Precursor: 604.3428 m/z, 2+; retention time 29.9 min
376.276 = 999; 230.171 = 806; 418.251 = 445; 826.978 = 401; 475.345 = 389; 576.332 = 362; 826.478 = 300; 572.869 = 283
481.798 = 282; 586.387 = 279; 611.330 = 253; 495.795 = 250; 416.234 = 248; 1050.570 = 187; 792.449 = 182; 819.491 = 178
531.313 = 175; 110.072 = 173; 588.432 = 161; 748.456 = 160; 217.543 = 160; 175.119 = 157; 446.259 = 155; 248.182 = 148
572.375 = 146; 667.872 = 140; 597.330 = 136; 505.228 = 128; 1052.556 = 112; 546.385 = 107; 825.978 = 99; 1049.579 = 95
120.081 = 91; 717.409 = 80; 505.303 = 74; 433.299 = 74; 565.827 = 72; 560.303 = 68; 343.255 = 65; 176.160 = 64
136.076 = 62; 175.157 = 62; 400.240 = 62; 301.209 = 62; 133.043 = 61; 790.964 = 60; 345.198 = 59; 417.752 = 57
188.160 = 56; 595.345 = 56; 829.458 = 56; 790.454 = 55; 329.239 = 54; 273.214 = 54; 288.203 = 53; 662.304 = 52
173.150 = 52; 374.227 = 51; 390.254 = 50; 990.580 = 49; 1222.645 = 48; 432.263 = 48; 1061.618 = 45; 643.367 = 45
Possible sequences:
- (tmt)-AN(deam)MDGLK(tmt) (confidence 90%)
PTMs: a TMT 6/10/11-plex tag on the N-terminus, deamidation on N2 and a TMT 6/10/11-plex tag on K7; Formula: C46[13C]8H92N10[15N]2O16S; Precursor mass error: +2.2 ppm; Matched intensity: 26%; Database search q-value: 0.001
Identified fragments: 230.17 = intact tag, 273.21 = a1, 301.21 = b1, 376.28 = y1, 416.23 = b2, 546.39 = y3, 595.35 = parent-18(2+), 662.30 = b4, 792.45 = y5

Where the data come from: This sample is of Rattus norvegicus origin. Conditions of this sample: material: adenohypophysis; multiplexed conditions: negative control and GnRH (gonadorelin) treated. The peptides come from proteins digested with trypsin. Fragment spectra were generated by HCD and measured on Q Exactive HF.